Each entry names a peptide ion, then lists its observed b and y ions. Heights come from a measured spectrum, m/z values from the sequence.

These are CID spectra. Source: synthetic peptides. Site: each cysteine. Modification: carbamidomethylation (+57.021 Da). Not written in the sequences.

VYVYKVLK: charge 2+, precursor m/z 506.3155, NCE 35
147.113 | 1% (y1)
244.184 | 1% (y4(2+))
260.197 | 3% (y2)
263.139 | 43% (b2)
325.715 | 1% (y5(2+))
327.186 | 1% (b5(2+))
359.265 | 5% (y3)
362.207 | 8% (b3)
375.250 | 14% (y6(2+))
433.263 | 2% (b7(2+))
456.781 | 39% (y7(2+))
487.360 | 11% (y4)
525.271 | 2% (b4)
650.424 | 46% (y5)
653.366 | 1% (b5)
749.492 | 100% (y6)
752.434 | 6% (b6)
865.518 | 12% (b7)
912.555 | 8% (y7)

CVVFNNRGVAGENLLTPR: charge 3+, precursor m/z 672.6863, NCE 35
260.106 | 10% (b2)
272.172 | 6% (y2)
300.197 | 1% (y5(2+))
357.219 | 1% (y6(2+))
359.175 | 9% (b3)
373.219 | 15% (y3)
445.719 | 2% (b7(2+))
450.251 | 1% (y8(2+))
474.229 | 4% (b8(2+))
486.303 | 17% (y4)
506.243 | 3% (b4)
523.764 | 6% (b9(2+))
535.304 | 1% (y10(2+))
559.282 | 8% (b10(2+))
587.793 | 3% (b11(2+))
599.388 | 6% (y5)
620.286 | 1% (b5)
641.865 | 2% (y12(2+))
652.314 | 9% (b12(2+))
698.886 | 5% (y13(2+))
709.336 | 5% (b13(2+))
713.430 | 6% (y6)
734.329 | 1% (b6)
755.908 | 11% (y14(2+))
765.878 | 23% (b14(2+))
822.420 | 20% (b15(2+))
829.442 | 31% (y15(2+))
842.473 | 4% (y7)
872.944 | 7% (b16(2+))
878.976 | 100% (y16(2+))
899.495 | 10% (y8)
928.510 | 1% (y17(2+))
947.452 | 1% (b8)
970.532 | 11% (y9)
1046.520 | 2% (b9)
1069.600 | 1% (y10)
1117.557 | 2% (b10)
1126.621 | 1% (y11)
1174.579 | 1% (b11)
1303.621 | 1% (b12)
1417.664 | 1% (b13)
1510.808 | 1% (y14)

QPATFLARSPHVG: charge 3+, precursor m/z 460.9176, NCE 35
175.108 | 3% (y2)
205.113 | 2% (y4(2+))
226.119 | 2% (b2)
297.156 | 2% (b3)
312.167 | 9% (y3)
326.680 | 4% (y6(2+))
362.198 | 19% (y7(2+))
398.203 | 6% (b4)
418.741 | 37% (y8(2+))
443.251 | 100% (b8(2+))
486.767 | 2% (b9(2+))
492.275 | 25% (y9(2+))
496.251 | 4% (y5)
542.799 | 17% (y10(2+))
545.272 | 4% (b5)
578.317 | 21% (y11(2+))
652.353 | 13% (y6)
653.357 | 12% (b12(2+))
658.356 | 4% (b6)
723.390 | 5% (y7)
729.393 | 2% (b7)
836.474 | 1% (y8)
972.526 | 1% (b9)

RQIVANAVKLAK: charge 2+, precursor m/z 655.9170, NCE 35
218.150 | 5% (y2)
285.167 | 2% (b2)
315.221 | 1% (y6(2+))
331.234 | 17% (y3)
372.242 | 1% (y7(2+))
377.222 | 7% (b7(2+))
398.251 | 3% (b3)
426.756 | 1% (b8(2+))
457.295 | 1% (y9(2+))
459.329 | 11% (y4)
497.319 | 8% (b4)
547.346 | 81% (b10(2+))
558.397 | 4% (y5)
577.866 | 2% (y11(2+))
582.864 | 65% (b11(2+))
629.434 | 7% (y6)
682.399 | 10% (b6)
743.477 | 2% (y7)
753.437 | 24% (b7)
814.515 | 3% (y8)
852.505 | 100% (b8)
913.583 | 5% (y9)
980.600 | 47% (b9)
1026.667 | 1% (y10)
1093.684 | 14% (b10)
1154.726 | 6% (y11)
1164.721 | 6% (b11)

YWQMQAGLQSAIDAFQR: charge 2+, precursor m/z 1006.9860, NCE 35
303.178 | 3% (y2)
350.150 | 8% (b2)
450.246 | 21% (y3)
454.235 | 3% (y8(2+))
478.208 | 14% (b3)
521.283 | 32% (y4)
603.317 | 3% (y11(2+))
609.249 | 9% (b4)
636.310 | 72% (y5)
638.836 | 5% (y12(2+))
737.308 | 14% (b5)
749.394 | 33% (y6)
768.385 | 4% (y14(2+))
808.345 | 36% (b6)
820.431 | 30% (y7)
832.415 | 36% (y15(2+))
865.366 | 12% (b7)
907.463 | 83% (y8)
925.454 | 17% (y16(2+))
978.450 | 100% (b8)
1035.522 | 49% (y9)
1106.509 | 39% (b9)
1148.606 | 20% (y10)
1193.541 | 18% (b10)
1205.627 | 98% (y11)
1264.578 | 20% (b11)
1276.664 | 61% (y12)
1377.662 | 39% (b12)
1404.723 | 29% (y13)
1492.689 | 13% (b13)
1535.763 | 20% (y14)
1563.726 | 13% (b14)
1663.822 | 3% (y15)
1710.794 | 14% (b15)
1838.853 | 9% (b16)

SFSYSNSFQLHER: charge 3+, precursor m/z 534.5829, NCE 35
175.119 | 1% (y1)
221.114 | 1% (y3(2+))
235.108 | 14% (b2)
277.656 | 1% (y4(2+))
304.162 | 2% (y2)
322.140 | 3% (b3)
415.219 | 1% (y6(2+))
441.220 | 1% (y3)
458.735 | 1% (y7(2+))
515.757 | 9% (y8(2+))
554.305 | 1% (y4)
559.273 | 8% (y9(2+))
572.235 | 1% (b5)
640.805 | 15% (y10(2+))
682.363 | 1% (y5)
684.321 | 100% (y11(2+))
686.278 | 3% (b6)
773.310 | 1% (b7)
920.378 | 1% (b8)
1030.506 | 1% (y8)

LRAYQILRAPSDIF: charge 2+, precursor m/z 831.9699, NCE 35
270.192 | 1% (b2)
341.230 | 1% (b3)
429.763 | 1% (b7(2+))
481.229 | 1% (y4)
504.293 | 1% (b4)
507.814 | 4% (b8(2+))
516.298 | 1% (y9(2+))
543.333 | 1% (b9(2+))
578.282 | 1% (y5)
580.327 | 1% (y10(2+))
591.859 | 1% (b10(2+))
632.352 | 1% (b5)
635.375 | 1% (b11(2+))
649.319 | 2% (y6)
692.888 | 100% (b12(2+))
745.436 | 2% (b6)
749.430 | 4% (b13(2+))
775.428 | 1% (y13(2+))
805.420 | 2% (y7)
858.520 | 2% (b7)
918.504 | 1% (y8)
1014.621 | 1% (b8)
1031.588 | 1% (y9)
1085.658 | 1% (b9)
1159.647 | 1% (y10)
1322.710 | 1% (y11)
1393.747 | 3% (y12)
1497.854 | 1% (b13)
1549.849 | 1% (y13)

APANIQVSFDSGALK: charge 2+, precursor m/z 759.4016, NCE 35
240.134 | 2% (b3)
260.197 | 2% (y2)
331.234 | 2% (y3)
354.177 | 12% (b4)
369.195 | 1% (y7(2+))
388.255 | 3% (y4)
462.245 | 2% (y9(2+))
467.261 | 24% (b5)
475.287 | 35% (y5)
526.275 | 3% (y10(2+))
582.817 | 1% (y11(2+))
590.314 | 13% (y6)
595.320 | 15% (b6)
639.838 | 1% (y12(2+))
675.357 | 3% (y13(2+))
694.388 | 19% (b7)
723.883 | 43% (y14(2+))
737.383 | 23% (y7)
781.420 | 2% (b8)
824.415 | 100% (y8)
923.483 | 60% (y9)
928.489 | 4% (b9)
1043.516 | 23% (b10)
1051.542 | 94% (y10)
1130.548 | 2% (b11)
1164.626 | 27% (y11)
1187.569 | 3% (b12)
1258.606 | 9% (b13)
1278.669 | 18% (y12)
1349.706 | 13% (y13)
1371.690 | 12% (b14)

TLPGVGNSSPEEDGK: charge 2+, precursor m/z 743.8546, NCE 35
215.139 | 2% (b2)
312.192 | 1% (b3)
319.161 | 4% (y3)
369.213 | 2% (b4)
381.169 | 1% (y7(2+))
448.204 | 5% (y4)
468.282 | 21% (b5)
481.707 | 1% (y9(2+))
510.217 | 1% (y10(2+))
525.303 | 4% (b6)
559.752 | 2% (y11(2+))
577.246 | 1% (y5)
588.262 | 1% (y12(2+))
636.789 | 4% (y13(2+))
639.346 | 8% (b7)
674.299 | 36% (y6)
693.331 | 7% (y14(2+))
726.378 | 27% (b8)
761.331 | 27% (y7)
813.410 | 14% (b9)
848.363 | 20% (y8)
910.463 | 1% (b10)
962.406 | 17% (y9)
1019.428 | 100% (y10)
1039.505 | 4% (b11)
1118.496 | 6% (y11)
1168.548 | 5% (b12)
1175.517 | 8% (y12)
1272.570 | 50% (y13)
1283.575 | 7% (b13)
1340.596 | 1% (b14)
1385.654 | 1% (y14)

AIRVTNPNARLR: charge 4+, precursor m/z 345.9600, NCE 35
171.118 | 2% (b3(2+))
172.452 | 1% (y4(3+))
175.119 | 1% (y1)
185.128 | 6% (b2)
220.653 | 1% (b4(2+))
222.656 | 1% (y3(2+))
242.817 | 24% (y6(3+))
258.174 | 2% (y4(2+))
271.176 | 6% (b5(2+))
280.831 | 1% (y7(3+))
288.203 | 1% (y2)
314.514 | 3% (y8(3+))
315.196 | 3% (y5(2+))
328.198 | 10% (b6(2+))
341.230 | 1% (b3)
347.537 | 1% (y9(3+))
363.722 | 88% (y6(2+))
365.212 | 1% (b10(3+))
376.724 | 1% (b7(2+))
399.571 | 100% (y10(3+))
402.907 | 1% (b11(3+))
420.744 | 32% (y7(2+))
437.265 | 31% (y11(3+))
440.298 | 3% (b4)
444.304 | 1% (y3)
469.264 | 1% (b9(2+))
471.267 | 6% (y8(2+))
515.341 | 1% (y4)
520.802 | 3% (y9(2+))
541.346 | 3% (b5)
629.384 | 1% (y5)
655.389 | 3% (b6)
655.394 | 3% (y11(2+))

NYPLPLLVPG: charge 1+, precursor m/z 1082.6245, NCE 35
375.166 | 1% (b3)
385.245 | 1% (y4)
488.250 | 1% (b4)
585.303 | 1% (b5)
595.381 | 5% (y6)
698.387 | 2% (b6)
708.465 | 1% (y7)
805.518 | 7% (y8)
811.471 | 10% (b7)
910.540 | 100% (b8)
968.582 | 1% (y9)
1007.592 | 2% (b9)

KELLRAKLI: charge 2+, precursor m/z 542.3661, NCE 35
245.186 | 9% (y2)
258.145 | 3% (b2)
356.229 | 2% (b6(2+))
357.255 | 1% (y6(2+))
371.229 | 3% (b3)
373.281 | 3% (y3)
413.797 | 3% (y7(2+))
420.277 | 26% (b7(2+))
444.318 | 4% (y4)
476.819 | 100% (b8(2+))
478.319 | 16% (y8(2+))
484.313 | 4% (b4)
600.419 | 8% (y5)
640.414 | 4% (b5)
711.451 | 8% (b6)
713.503 | 11% (y6)
826.587 | 29% (y7)
839.546 | 18% (b7)
952.630 | 2% (b8)
955.630 | 28% (y8)

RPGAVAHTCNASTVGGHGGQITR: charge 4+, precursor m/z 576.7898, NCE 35
175.119 | 2% (y1)
195.129 | 2% (y3(2+))
230.466 | 2% (b7(3+))
241.148 | 1% (b5(2+))
254.161 | 1% (b2)
256.809 | 1% (y7(3+))
259.158 | 1% (y4(2+))
264.149 | 1% (b8(3+))
276.167 | 2% (y2)
311.183 | 2% (b3)
316.180 | 2% (y6(2+))
317.492 | 2% (b9(3+))
345.196 | 7% (b7(2+))
379.186 | 2% (b11(3+))
382.220 | 1% (b4)
384.709 | 5% (y7(2+))
389.251 | 2% (y3)
390.539 | 3% (y12(3+))
395.720 | 8% (b8(2+))
408.196 | 2% (b12(3+))
413.220 | 6% (y8(2+))
441.731 | 5% (y9(2+))
441.879 | 5% (b13(3+))
452.232 | 1% (y14(3+))
474.902 | 2% (b14(3+))
475.735 | 11% (b9(2+))
491.265 | 10% (y10(2+))
517.309 | 11% (y4)
539.258 | 16% (y16(3+))
541.789 | 30% (y11(2+))
552.325 | 42% (b6)
558.602 | 88% (b17(3+))
568.275 | 100% (b11(2+))
574.331 | 1% (y5)
585.305 | 6% (y12(2+))
596.617 | 4% (b19(3+))
608.624 | 3% (y18(3+))
611.791 | 4% (b12(2+))
620.823 | 7% (y13(2+))
631.352 | 25% (y6)
639.303 | 5% (b20(3+))
641.646 | 5% (y19(3+))
662.315 | 5% (b13(2+))
665.326 | 4% (y20(3+))
677.845 | 10% (y14(2+))
684.333 | 9% (y21(3+))
689.384 | 13% (b7)
740.360 | 10% (b15(2+))
757.860 | 14% (y15(2+))
768.411 | 9% (y7)
768.870 | 9% (b16(2+))
790.432 | 4% (b8)
808.384 | 13% (y16(2+))
825.433 | 4% (y8)
837.400 | 4% (b17(2+))
882.454 | 9% (y9)
894.421 | 1% (b19(2+))
912.432 | 2% (y18(2+))
950.463 | 2% (b9)
958.451 | 1% (b20(2+))
981.522 | 2% (y10)
997.485 | 4% (y20(2+))
1065.516 | 1% (b22(2+))
1074.522 | 1% (y22(2+))
1082.570 | 1% (y11)
1135.542 | 1% (b11)
1169.602 | 1% (y12)
1222.575 | 1% (b12)